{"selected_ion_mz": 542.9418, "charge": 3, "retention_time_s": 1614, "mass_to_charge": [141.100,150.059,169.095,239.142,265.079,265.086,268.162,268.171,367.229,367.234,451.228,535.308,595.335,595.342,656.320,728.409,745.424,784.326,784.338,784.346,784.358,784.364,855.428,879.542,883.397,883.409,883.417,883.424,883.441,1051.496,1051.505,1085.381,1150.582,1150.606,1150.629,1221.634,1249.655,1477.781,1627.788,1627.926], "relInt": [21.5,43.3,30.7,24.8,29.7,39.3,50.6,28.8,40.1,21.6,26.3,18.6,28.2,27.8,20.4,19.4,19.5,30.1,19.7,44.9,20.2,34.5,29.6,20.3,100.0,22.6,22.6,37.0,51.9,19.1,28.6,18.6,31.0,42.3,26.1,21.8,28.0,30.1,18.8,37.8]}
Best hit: APKGDEEGVPAVVIDM (prob. 0.99)
PTMs: none; Formula: C70H115N17O25S; Theoretical neutral mass: 1625.7971 Da; Precursor error: +4.0 ppm; Matched intensity: 39%; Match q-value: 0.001; From protein: Plastin-2 (LCP1, P13796); Organism: Homo sapiens; Neutral mass: 1625.804 Da; Order not fixed by the main ion series: A1-P2, K3-G8, P10-A11
Peak labels:
150.059	y_1
265.086	y_2
169.095	b_2
784.346	b_8
883.417	b_9
1051.505	b_11
1150.582	b_12
1249.655	b_13
1477.781	b_15
451.228	b_5-H2O
141.100	a_2
855.428	a_9
268.162	int(VPA)
367.234	int(VPAV)
595.342	int(PAVVID)

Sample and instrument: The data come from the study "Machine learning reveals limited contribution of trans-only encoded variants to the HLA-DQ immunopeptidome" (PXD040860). The biological material was derived from Homo sapiens. Conditions of this sample: run type: fraction series; strain: IHW09075; material: HLA-homozygous B lymphoblastoid cells; medium: RPMI with 15% fetal bovine serum and sodium pyruvate; extract: HLA-DQ-bound peptides (SPVL3 antibody affinity eluate); fraction: RP-HPLC fraction 23. Was there a digestion step? No, the peptides were measured without protease treatment. Instrument used: TripleTOF 5600.